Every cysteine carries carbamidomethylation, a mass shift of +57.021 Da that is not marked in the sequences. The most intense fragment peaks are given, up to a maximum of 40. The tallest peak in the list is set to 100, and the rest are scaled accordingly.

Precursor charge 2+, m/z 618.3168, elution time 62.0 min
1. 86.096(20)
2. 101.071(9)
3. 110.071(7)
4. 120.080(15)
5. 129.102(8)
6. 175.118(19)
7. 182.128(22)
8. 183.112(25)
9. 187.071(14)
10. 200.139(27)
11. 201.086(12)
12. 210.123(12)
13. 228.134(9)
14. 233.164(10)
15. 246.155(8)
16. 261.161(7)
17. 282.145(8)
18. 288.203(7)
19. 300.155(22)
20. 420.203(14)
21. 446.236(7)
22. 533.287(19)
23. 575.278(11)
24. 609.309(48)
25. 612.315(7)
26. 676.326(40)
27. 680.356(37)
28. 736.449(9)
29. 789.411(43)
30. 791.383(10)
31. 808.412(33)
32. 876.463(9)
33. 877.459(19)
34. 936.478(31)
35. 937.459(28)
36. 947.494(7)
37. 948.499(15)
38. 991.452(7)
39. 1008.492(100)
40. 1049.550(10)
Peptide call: GELFLTEAEAR [99%]
Molecular formula: C54H86N14O19
Calculated mass: 1234.6194 Da
Backbone bonds with an ion: 8 of 10
Organism: Toxoplasma gondii
Fragment assignments: 86.096: imm L/I, 120.080: imm F, 175.118: y1+, 187.071: b2+, 246.155: y2+, 282.145: b3-H2O+, 300.155: b3+, 446.236: y4+, 575.278: y5+, 609.309: precursor-H2O++, 676.326: y6+, 789.411: y7+, 936.478: y8+

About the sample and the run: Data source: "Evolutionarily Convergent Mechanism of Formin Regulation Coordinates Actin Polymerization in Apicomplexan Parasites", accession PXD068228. Sampled organism(s): Toxoplasma gondii ME49. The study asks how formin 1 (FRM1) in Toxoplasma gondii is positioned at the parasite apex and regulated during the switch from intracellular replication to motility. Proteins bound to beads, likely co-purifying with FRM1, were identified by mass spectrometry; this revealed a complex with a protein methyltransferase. For digestion, trypsin was used. Instrument of acquisition: Orbitrap Eclipse.